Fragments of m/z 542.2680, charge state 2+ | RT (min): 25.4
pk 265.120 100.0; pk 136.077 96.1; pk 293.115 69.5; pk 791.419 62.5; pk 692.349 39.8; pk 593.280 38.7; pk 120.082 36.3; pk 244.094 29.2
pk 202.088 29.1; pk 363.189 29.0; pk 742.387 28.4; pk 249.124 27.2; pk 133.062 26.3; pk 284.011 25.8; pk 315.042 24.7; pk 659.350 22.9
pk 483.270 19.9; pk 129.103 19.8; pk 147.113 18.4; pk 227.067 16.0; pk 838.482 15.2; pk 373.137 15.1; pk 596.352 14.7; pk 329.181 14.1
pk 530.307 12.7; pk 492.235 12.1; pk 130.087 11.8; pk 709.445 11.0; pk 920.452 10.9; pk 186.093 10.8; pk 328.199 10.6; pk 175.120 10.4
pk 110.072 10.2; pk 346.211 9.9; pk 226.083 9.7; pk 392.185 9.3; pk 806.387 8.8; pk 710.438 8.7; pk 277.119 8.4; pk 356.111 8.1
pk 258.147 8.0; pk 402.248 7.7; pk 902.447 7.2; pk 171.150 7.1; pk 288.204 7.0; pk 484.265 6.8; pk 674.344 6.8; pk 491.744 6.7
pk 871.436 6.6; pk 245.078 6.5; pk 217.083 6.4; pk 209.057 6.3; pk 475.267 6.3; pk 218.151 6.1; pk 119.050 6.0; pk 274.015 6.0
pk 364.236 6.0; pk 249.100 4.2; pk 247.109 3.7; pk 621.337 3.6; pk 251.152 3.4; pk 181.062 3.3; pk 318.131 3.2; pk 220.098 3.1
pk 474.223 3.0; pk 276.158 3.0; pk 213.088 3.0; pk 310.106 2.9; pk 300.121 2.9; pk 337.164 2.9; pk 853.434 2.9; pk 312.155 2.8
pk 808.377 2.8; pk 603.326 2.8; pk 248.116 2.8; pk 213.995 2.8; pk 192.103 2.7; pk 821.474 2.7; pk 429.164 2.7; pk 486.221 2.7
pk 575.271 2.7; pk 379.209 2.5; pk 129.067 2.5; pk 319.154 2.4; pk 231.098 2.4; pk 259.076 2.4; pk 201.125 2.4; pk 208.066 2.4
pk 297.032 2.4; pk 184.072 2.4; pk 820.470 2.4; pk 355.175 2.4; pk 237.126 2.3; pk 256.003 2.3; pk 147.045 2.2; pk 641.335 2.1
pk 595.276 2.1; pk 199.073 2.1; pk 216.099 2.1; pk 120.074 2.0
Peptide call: YEVVTESEK (very high)
Chemical formula: C47H74N10O19
Calculated monoisotopic mass: 1082.5132 Da
Bonds covered: 7 of 8
Protein: Synapse-associated protein 1 (SYAP1, Q96A49)
Taxon: Homo sapiens
Order taken from the database: Y1-E2
Matched peaks: y1-18 at 129.103; y1-17 at 130.087; immonium Y at 136.077; y1 at 147.113; internal ES-18 at 199.073; internal VT at 201.125; internal TE-18 at 213.088; internal ES at 217.083; internal TE at 231.098; y2-18 at 258.147; a2 at 265.120; y2 at 276.158; b2 at 293.115; internal TES-18 at 300.121; internal TES at 318.131; y3 at 363.189; b3 at 392.185; y4-18 at 474.223; y4 at 492.235; y5-18 at 575.271; y5 at 593.280; y6-18 at 674.344; y6 at 692.349; y7 at 791.419; b7 at 808.377; y8-18 at 902.447

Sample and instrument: Sample organism: Homo sapiens. The technique used to fragment the peptides was HCD.